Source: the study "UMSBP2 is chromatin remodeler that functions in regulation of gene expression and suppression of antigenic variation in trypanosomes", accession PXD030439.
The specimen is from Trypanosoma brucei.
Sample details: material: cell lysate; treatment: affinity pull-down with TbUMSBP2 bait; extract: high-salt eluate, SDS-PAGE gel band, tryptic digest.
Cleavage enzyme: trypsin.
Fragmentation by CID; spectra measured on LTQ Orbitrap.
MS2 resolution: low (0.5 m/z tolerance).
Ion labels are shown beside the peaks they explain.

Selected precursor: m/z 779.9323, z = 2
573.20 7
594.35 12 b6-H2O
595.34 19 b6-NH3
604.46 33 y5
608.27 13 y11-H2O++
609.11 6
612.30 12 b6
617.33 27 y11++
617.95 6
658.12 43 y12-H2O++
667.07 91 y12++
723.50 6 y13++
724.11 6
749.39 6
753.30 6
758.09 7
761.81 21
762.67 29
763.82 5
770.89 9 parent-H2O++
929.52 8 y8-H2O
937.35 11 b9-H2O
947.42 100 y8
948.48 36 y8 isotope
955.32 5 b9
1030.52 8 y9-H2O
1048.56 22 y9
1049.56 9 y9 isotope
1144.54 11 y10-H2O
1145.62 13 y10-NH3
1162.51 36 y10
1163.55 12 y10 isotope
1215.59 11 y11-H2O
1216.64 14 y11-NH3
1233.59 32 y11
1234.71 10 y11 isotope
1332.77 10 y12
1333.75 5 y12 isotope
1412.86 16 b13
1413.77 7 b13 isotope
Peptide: ILVANTPMDTDKIK [near certain]
Modified residues: none
Chemical formula: C68H119N17O22S
Theoretical neutral mass: 1557.8436 Da
Precursor error: +4.1 ppm
Protein match: CCT-beta (Tb11.42.0003, Q386W9)
Residues: 236-249
Species: Trypanosoma brucei
Precursor neutral mass: 1557.850 Da
Residues the ladder does not order: P7-D9, T10-I13